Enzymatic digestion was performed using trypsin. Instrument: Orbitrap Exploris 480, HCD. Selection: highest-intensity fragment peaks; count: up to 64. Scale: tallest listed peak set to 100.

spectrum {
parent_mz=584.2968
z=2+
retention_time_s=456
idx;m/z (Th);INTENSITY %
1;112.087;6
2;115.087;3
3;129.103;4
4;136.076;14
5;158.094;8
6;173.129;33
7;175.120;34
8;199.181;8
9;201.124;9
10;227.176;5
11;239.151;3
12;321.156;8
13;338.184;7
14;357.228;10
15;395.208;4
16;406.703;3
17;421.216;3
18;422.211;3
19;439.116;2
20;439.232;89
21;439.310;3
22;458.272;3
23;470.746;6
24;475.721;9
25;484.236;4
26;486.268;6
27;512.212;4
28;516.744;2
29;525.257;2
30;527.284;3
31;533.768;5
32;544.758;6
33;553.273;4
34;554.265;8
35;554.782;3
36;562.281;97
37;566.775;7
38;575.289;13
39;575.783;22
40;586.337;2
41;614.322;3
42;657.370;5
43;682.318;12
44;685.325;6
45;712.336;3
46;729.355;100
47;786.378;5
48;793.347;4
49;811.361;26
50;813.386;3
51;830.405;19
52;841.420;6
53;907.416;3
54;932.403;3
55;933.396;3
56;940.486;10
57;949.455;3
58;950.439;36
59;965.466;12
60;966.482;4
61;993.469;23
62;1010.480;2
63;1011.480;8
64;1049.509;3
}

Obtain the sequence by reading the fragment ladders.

Converting the precursor at m/z 584.2968 (2+) to neutral mass gives 1166.579 Da.

y ladder, starting at 19.018 for water plus a proton, read from the C-terminus:
y1 175.120: +156.102 = R
y2 338.184: +163.064 = Y
y3 439.232: +101.048 = T
y4 554.265: +115.033 = D
y5 682.318: +128.053 = Q
y6 811.361: +129.043 = E
MH+ exceeds the last y ion by 356.23, corresponding to residues not identified by this step

Starting from a proton (1.007), the b series reads from the N-terminus:
b2 201.124: +200.117 = tentatively L/I + S, or T + V, order unknown
b3 357.228: +156.104 = R
b4 486.268: +129.040 = E
b5 614.322: +128.054 = Q
b6 729.355: +115.033 = D
b7 830.405: +101.050 = T
b8 993.469: +163.064 = Y
Delta (MH+ - H2O - last b): 156.11 = R

That gives <gap 200.117>REQDTYR; these steps do not settle the rest.

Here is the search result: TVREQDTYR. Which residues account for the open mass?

The gap of 200.117 is TV, calculated 200.116.
Its calculated mass is 1166.568 Da, and the precursor gives 1166.579.

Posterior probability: 99%
Assigned peaks: [(729.355, "b6"), (439.232, "y3"), (950.439, "y7-NH3"), (175.120, "y1"), (173.129, "a2"), (811.361, "y6"), (993.469, "b8"), (575.783, "parent-NH3^2"), (830.405, "b7"), (136.076, "Y immonium"), (575.289, "parent-H2O^2"), (682.318, "y5"), (357.228, "b3"), (201.124, "b2"), (475.721, "y7-NH3^2"), (158.094, "y1-NH3"), (554.265, "y4"), (321.156, "y2-NH3"), (338.184, "y2"), (112.087, "R-NH3 immonium"), (486.268, "b4"), (533.768, "y8^2"), (793.347, "y6-H2O"), (484.236, "y7^2"), (949.455, "y7-H2O"), (458.272, "a4"), (1049.509, "y8-NH3"), (406.703, "b7-H2O^2"), (614.322, "b5"), (712.336, "b6-NH3"), (586.337, "a5"), (525.257, "y8-NH3^2")]